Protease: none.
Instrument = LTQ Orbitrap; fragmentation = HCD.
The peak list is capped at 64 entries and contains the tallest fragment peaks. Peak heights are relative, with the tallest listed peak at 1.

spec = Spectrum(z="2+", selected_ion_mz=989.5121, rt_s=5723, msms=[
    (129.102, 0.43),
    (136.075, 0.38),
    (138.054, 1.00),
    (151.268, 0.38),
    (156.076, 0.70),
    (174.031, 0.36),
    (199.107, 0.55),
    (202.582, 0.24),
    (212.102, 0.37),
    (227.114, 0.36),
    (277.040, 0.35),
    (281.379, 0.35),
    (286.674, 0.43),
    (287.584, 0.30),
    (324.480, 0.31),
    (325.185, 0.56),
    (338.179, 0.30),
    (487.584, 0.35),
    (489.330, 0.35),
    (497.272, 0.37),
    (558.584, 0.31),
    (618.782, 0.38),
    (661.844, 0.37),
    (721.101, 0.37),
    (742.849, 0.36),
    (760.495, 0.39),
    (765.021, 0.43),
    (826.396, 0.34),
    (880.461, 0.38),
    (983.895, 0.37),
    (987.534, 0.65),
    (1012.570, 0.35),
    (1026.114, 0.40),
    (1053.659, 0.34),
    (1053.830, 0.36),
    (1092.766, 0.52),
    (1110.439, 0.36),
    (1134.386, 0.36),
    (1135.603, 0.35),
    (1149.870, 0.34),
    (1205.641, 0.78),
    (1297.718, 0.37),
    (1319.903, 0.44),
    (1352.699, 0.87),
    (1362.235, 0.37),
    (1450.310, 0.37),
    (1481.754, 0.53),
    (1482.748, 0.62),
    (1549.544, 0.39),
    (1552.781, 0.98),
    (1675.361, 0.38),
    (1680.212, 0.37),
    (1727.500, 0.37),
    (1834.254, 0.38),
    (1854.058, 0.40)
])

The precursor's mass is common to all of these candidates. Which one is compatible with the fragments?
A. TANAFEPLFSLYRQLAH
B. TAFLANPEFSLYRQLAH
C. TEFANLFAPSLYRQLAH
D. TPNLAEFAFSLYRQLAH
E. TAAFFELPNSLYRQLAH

Answer D: TPNLAEFAFSLYRQLAH. b and y ions that find a matching peak: 3 for A, 3 for B, 3 for C, 9 for D and 3 for E.

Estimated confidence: 99%
Assignments: 136.075 imm Y; 156.076 y1; 199.107 b2; 227.114 y2; 325.185 internal-PNL; 497.272 b5; 826.396 b8-H2O; 987.534 y8; 1205.641 y10; 1352.699 y11; 1481.754 y12; 1482.748 y12 13C; 1552.781 y13